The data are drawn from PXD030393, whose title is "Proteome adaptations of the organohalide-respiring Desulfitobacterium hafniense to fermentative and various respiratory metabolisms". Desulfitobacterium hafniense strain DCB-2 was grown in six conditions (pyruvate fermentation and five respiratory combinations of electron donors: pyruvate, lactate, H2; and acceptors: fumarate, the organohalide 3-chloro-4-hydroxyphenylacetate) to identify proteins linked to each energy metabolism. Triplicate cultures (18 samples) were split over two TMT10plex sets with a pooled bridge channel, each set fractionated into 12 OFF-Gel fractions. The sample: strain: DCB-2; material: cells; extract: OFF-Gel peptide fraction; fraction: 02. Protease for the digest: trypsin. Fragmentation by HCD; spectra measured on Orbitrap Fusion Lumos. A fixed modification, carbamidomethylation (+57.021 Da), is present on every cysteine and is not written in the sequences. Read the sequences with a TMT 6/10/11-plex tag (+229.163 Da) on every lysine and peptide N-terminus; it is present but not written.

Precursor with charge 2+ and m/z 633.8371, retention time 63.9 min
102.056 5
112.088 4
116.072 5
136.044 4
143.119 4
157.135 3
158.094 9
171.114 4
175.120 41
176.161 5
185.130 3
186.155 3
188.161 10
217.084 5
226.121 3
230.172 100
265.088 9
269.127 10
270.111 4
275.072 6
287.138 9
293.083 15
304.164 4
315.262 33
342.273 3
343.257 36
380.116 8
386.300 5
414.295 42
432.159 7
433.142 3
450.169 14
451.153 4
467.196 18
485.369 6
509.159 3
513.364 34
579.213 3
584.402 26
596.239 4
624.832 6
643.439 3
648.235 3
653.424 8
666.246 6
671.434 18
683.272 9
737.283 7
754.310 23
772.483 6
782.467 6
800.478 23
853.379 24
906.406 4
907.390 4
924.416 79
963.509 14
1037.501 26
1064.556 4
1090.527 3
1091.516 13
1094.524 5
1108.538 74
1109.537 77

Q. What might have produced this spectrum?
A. IAVASEM(+31.99)ER (prob. 0.90)

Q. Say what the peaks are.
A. 175.120 = y1+, 304.164 = y2+, 467.196 = y3+, 596.239 = y4+, 683.272 = y5+, 754.310 = y6+, 853.379 = y7+, 924.416 = y8+, 343.257 = b1+, 414.295 = b2+, 513.364 = b3+, 584.402 = b4+, 671.434 = b5+, 800.478 = b6+, 963.509 = b7+, 158.094 = y1-NH3+, 287.138 = y2-NH3+, 450.169 = y3-NH3+, 579.213 = y4-NH3+, 666.246 = y5-NH3+, 737.283 = y6-NH3+, 906.406 = y8-H2O+, 907.390 = y8-NH3+, 653.424 = b5-H2O+, 782.467 = b6-H2O+, 315.262 = a1+, 386.300 = a2+, 485.369 = a3+, 643.439 = a5+, 772.483 = a6+, 624.832 = parent-H2O++, 143.119 = internal AV-CO, 171.114 = internal AV, 217.084 = internal SE, 265.088 = internal EM(+31.99)-CO, 275.072 = internal EM(+31.99)-H2O, 293.083 = internal EM(+31.99), 380.116 = internal SEM(+31.99), 451.153 = internal ASEM(+31.99), 509.159 = internal SEM(+31.99)E, 102.056 = immonium E, 112.088 = immonium R-NH3, 230.172 = tag ion

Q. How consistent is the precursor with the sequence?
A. The error is +8.5 ppm relative to the theoretical m/z of 633.8317.

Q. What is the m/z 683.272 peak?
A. That's y5+ at m/z 683.272, in other words the last 5 residues (SEMER), charge 1+.

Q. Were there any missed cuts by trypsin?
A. Zero.

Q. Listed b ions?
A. b1, b2, b3, b4, b5, b6 and b7.